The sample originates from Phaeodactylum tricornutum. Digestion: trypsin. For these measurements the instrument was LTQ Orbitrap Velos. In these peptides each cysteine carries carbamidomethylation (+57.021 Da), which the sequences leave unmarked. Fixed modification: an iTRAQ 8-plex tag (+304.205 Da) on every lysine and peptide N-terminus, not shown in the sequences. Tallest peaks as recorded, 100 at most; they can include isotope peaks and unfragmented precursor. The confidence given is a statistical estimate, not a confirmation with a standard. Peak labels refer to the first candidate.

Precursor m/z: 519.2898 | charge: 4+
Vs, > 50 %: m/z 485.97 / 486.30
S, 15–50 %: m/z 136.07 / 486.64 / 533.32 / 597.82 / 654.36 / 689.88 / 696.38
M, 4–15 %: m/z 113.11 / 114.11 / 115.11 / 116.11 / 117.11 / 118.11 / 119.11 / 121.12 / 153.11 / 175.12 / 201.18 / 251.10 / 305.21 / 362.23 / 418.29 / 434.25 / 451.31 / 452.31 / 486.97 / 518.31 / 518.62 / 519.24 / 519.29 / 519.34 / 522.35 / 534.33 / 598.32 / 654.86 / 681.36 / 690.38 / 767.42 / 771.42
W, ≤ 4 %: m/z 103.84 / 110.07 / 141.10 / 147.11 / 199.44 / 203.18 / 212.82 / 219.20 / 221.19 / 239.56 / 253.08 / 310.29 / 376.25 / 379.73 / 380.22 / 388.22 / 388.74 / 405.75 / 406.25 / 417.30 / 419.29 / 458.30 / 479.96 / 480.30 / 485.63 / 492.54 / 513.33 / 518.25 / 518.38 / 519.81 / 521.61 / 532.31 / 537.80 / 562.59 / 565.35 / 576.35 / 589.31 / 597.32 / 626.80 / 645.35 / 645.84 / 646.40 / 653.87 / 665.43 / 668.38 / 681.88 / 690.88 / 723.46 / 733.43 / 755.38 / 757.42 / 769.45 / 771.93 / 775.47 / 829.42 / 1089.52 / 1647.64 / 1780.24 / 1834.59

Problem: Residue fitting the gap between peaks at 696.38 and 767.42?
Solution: Difference 71.04, in line with alanine (A) (residue mass 71.04).

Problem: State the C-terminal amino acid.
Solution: Residue: lysine (K).

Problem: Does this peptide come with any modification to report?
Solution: The answer is no.

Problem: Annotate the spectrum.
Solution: 451.31 is y1 +K; 565.35 is y2 +N; 597.82 is y7^2; 654.36 is y8^2 +L; 689.88 is y9^2 +A; 771.42 is y10^2 +Y; 418.29 is b1 +L; 533.32 is b2 +D; 696.38 is b3 +Y; 767.42 is b4 +A; 755.38 is b10^2; 589.31 is y7-NH3^2; 645.35 is y8-H2O^2; 645.84 is y8-NH3^2; 681.36 is y9-NH3^2; 681.88 is b9-H2O^2; 668.38 is a3; 519.29 is p^4; 136.07 is Y immonium; 305.21 is cleaved tag; 113.11 is reporter; 114.11 is reporter; 115.11 is reporter; 116.11 is reporter; 117.11 is reporter; 118.11 is reporter; 119.11 is reporter; 121.12 is reporter; 452.31 is y1+i; 534.33 is b2+i; 598.32 is y7^2+i; 654.86 is y8^2+i; 690.38 is y9^2+i; 690.88 is y9^2+2i

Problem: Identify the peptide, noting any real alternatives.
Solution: LDYALSREQENK
P(correct): 0.99

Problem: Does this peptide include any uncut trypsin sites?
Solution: missed=1; after R7.

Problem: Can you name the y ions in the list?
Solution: y1, y2, y7, y8, y9 and y10.

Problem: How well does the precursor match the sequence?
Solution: The m/z calculates to 519.2902, so the error is -0.7 ppm.

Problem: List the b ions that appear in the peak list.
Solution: b1, b2, b3, b4 and b10.